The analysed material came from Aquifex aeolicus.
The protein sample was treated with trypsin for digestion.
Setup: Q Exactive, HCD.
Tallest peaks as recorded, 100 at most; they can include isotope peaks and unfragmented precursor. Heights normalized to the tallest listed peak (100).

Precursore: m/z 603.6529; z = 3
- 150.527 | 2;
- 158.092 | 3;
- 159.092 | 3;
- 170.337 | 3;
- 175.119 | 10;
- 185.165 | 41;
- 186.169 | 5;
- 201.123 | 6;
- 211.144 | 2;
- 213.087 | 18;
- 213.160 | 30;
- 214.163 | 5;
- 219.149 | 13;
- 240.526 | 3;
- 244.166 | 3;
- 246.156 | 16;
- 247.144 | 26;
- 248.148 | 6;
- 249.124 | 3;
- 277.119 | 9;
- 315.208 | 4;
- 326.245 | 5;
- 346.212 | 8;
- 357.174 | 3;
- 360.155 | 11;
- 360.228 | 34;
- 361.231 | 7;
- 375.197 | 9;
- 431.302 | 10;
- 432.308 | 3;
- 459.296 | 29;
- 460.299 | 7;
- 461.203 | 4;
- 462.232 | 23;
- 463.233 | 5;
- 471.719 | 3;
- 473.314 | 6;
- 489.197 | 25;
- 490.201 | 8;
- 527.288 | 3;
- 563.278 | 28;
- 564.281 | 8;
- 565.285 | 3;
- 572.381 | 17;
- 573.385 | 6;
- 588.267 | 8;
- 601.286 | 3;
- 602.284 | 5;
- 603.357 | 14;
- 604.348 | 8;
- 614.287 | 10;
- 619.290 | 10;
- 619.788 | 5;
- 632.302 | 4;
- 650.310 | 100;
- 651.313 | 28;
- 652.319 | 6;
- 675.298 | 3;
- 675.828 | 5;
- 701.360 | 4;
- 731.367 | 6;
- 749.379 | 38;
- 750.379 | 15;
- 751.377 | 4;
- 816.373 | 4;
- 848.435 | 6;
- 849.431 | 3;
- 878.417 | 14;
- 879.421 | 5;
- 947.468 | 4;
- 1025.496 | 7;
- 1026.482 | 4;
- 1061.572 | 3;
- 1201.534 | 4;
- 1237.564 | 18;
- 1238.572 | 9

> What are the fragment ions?
y_1-NH3 158.09, y_1 175.12, a_2 185.17, a_2 iso1 186.17, int IP 211.14, int PD 213.09, b_2 213.16, b_2 iso1 214.16, int VF-CO 219.15, y_2 246.16, int VF 247.14, int VF iso1 248.15, int FE-CO 249.12, int FE 277.12, int VFV 346.21, int PDF 360.16, b_3 360.23, b_3 iso1 361.23, y_3 375.20, a_4 431.30, a_4 iso1 432.31, b_4 459.30, b_4 iso1 460.30, y_4 462.23, y_4 iso1 463.23, int PDFE 489.20, int PDFE iso1 490.20, y_5 563.28, y_5 iso1 564.28, y_5 iso2 565.29, b_5 572.38, b_5 iso1 573.39, int PDFEV 588.27, y_11++ 619.29, y_11++ iso1 619.79, y_6-H2O 632.30, y_6 650.31, y_6 iso1 651.31, y_6 iso2 652.32, int PDFEVS 675.30, y_12++ 675.83, y_7-H2O 731.37, y_7 749.38, y_7 iso1 750.38, y_7 iso2 751.38, y_15++ 848.44, y_8 878.42, y_8 iso1 879.42, y_9 1025.50, y_11 1237.56, y_11 iso1 1238.57

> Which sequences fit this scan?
{"IVFVIPDFEVSTSEAR": 0.99}

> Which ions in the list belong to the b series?
b2, b3, b4 and b5.

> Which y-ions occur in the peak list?
y1, y2, y3, y4, y5, y6, y7, y8, y9, y11, y12 and y15.

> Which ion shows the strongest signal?
The signal at m/z 650.310 corresponds to y_6, namely the last 6 residues (STSEAR), charge 1+.

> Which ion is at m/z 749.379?
Peak at m/z 749.379, assigned y_7: the last 7 residues (VSTSEAR), charge 1+.